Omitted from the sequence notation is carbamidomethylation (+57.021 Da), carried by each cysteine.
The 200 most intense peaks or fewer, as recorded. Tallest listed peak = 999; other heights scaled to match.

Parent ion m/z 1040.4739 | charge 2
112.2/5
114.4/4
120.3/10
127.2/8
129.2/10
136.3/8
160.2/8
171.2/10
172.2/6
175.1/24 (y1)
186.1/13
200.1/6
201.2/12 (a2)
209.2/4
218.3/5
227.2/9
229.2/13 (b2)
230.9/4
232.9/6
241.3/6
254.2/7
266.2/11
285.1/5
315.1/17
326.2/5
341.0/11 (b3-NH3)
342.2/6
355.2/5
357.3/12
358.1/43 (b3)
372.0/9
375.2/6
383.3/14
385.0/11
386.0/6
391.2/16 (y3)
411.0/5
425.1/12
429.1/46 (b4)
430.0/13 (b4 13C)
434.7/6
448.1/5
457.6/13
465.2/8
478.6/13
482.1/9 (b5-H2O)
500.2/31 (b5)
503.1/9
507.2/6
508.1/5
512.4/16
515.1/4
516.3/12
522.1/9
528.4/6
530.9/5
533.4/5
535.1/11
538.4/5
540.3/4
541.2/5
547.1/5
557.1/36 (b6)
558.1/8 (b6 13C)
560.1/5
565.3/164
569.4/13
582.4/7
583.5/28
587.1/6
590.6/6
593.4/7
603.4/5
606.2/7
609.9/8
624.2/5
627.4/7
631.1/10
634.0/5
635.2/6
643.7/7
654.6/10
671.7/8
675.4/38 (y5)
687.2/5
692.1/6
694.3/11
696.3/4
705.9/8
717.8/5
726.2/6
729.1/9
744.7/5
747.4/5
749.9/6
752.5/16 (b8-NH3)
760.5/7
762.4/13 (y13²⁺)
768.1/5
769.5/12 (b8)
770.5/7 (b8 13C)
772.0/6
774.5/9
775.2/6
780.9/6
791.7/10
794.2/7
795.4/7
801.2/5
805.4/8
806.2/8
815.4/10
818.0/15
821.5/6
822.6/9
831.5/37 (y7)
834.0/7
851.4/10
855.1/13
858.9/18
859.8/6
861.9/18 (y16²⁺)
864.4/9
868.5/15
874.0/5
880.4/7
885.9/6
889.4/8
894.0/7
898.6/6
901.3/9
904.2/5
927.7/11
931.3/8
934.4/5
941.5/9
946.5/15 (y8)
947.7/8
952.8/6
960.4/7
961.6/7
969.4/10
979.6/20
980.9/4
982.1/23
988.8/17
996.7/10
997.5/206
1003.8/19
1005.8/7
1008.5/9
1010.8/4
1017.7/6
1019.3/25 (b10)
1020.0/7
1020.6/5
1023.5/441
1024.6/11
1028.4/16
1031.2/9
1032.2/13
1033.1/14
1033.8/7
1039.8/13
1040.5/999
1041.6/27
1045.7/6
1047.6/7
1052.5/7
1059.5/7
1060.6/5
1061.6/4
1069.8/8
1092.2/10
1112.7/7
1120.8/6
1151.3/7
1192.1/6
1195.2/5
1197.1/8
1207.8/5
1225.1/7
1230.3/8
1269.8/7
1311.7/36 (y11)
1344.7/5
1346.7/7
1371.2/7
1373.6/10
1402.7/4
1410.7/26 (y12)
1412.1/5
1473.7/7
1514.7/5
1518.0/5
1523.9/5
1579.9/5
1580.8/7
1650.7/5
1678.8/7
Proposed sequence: [Carbamyl]-GQEAAGIVSYDDGVFHSER [90%]
Calculated monoisotopic mass: 2078.9294 Da | Intensity explained: 14% | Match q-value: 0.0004 | From protein: Amidophosphoribosyltransferase (purF, A0A1S1P706) | Residues the ladder does not order: G1-Q2, S9-Y10, G13-V14, F15-H16, S17-E18

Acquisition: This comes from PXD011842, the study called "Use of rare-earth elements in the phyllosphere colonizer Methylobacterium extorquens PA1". The biological material was derived from Methylorubrum extorquens PA1. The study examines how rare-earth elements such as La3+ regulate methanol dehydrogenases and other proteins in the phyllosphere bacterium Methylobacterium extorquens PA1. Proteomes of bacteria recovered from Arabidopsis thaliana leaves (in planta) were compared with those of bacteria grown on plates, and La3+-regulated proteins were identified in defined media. Recorded for this sample: strain: PA1; material: bacterial cells. Digest: trypsin. Instrument and fragmentation method: Orbitrap Fusion, HCD. Fragment masses are of low resolution, good to about 0.5 m/z.